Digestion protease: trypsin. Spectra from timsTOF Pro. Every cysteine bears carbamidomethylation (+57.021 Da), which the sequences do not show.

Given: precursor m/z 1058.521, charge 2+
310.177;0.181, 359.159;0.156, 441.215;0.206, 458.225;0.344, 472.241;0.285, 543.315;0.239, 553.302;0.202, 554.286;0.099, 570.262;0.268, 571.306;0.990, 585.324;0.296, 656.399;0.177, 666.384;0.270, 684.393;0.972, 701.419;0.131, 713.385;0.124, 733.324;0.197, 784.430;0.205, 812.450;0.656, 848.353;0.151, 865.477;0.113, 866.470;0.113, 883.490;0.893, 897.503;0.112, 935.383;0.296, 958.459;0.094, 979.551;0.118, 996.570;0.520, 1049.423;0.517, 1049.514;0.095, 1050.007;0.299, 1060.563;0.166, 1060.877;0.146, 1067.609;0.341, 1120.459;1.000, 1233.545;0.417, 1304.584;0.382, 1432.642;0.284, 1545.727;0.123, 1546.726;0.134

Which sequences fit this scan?
  VTEQLLQAIANSDYEMYK	very high, 99%

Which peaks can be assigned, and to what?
{"310.18": "y2+", "359.16": "int TEQ", "441.22": "y3+", "458.23": "b4+", "472.24": "int TEQL", "543.32": "a5+", "553.30": "b5-H2O+", "554.29": "b5-NH3+", "570.26": "y4+", "571.31": "b5+", "656.40": "a6+", "666.38": "b6-H2O+", "684.39": "b6+", "733.32": "y5+", "812.45": "b7+", "848.35": "y6+", "865.48": "b8-H2O+", "866.47": "b8-NH3+", "883.49": "b8+", "935.38": "y7+", "958.46": "y16++", "979.55": "b9-NH3+", "996.57": "b9+", "1049.42": "y8+", "1049.51": "p-H2O++", "1050.01": "p-NH3++", "1067.61": "b10+", "1120.46": "y9+", "1233.55": "y10+", "1304.58": "y11+", "1432.64": "y12+", "1545.73": "y13+", "1546.73": "y13+ M+1"}

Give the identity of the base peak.
Assignment for m/z 1120.459: y9+, i.e. the last 9 residues (ANSDYEMYK), charge 1+.

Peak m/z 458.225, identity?
The peak at m/z 458.225 is b4+: the first 4 residues (VTEQ), charge 1+.

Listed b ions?
b4, b5, b6, b7, b8, b9 and b10.